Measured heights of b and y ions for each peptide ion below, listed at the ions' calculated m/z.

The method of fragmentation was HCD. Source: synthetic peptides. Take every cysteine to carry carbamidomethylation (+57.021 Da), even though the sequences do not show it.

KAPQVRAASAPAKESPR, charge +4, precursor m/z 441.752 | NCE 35
(980.564,3) b10+
(784.431,26) y7+
(782.931,3) y15++
(734.405,13) y14++
(687.378,35) y6+
(670.376,8) y13++
(616.341,45) y5+
(574.830,3) b12++
(545.969,27) y16+++
(539.312,5) b11++
(522.290,82) y15+++
(490.785,23) b10++
(489.939,3) y14+++
(488.246,100) y4+
(455.267,8) b9++
(447.253,5) y13+++
(428.238,5) y8++
(411.751,2) b8++
(392.719,76) y7++
(359.204,50) y3+
(344.193,5) y6++
(308.674,19) y5++
(297.192,8) b3+
(272.172,13) y2+
(200.139,13) b2+
(175.119,15) y1+

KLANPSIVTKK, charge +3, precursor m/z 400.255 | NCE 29
(886.536,1) y8+
(772.493,8) y7+
(724.435,11) b7+
(675.440,15) y6+
(611.351,34) b6+
(588.408,69) y5+
(535.832,6) y10++
(526.827,2) b10++
(524.319,3) b5+
(479.290,4) y9++
(475.324,100) y4+
(443.771,3) y8++
(427.266,66) b4+
(386.750,25) y7++
(376.255,48) y3+
(313.223,4) b3+
(306.179,7) b6++
(294.708,5) y5++
(275.208,21) y2+
(262.663,3) b5++
(242.186,2) b2+
(238.166,10) y4++
(147.113,10) y1+

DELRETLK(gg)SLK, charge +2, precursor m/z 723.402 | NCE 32
(1299.690,51) b10+
(1186.606,51) b9+
(1099.574,73) b8+
(932.541,15) y7+
(857.436,77) b7+
(665.888,96) y10++
(601.367,100) y9++
(593.807,22) b9++
(589.367,19) y4+
(550.291,12) b8++
(358.161,9) b3+
(347.229,47) y3+
(260.197,42) y2+
(245.077,26) b2+
(147.113,100) y1+

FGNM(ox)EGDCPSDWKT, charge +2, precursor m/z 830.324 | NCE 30
(1455.552,9) y12+
(1341.509,14) y11+
(1226.409,24) b11+
(1194.473,47) y10+
(1065.431,69) y9+
(1008.409,17) y8+
(927.297,21) b8+
(893.382,48) y7+
(767.266,24) b7+
(733.352,100) y6+
(728.279,12) y12++
(652.240,9) b6+
(636.299,12) y5+
(595.218,23) b5+
(549.267,20) y4+
(466.175,35) b4+
(434.240,67) y3+
(319.140,54) b3+
(248.160,97) y2+
(205.097,17) b2+
(120.066,5) y1+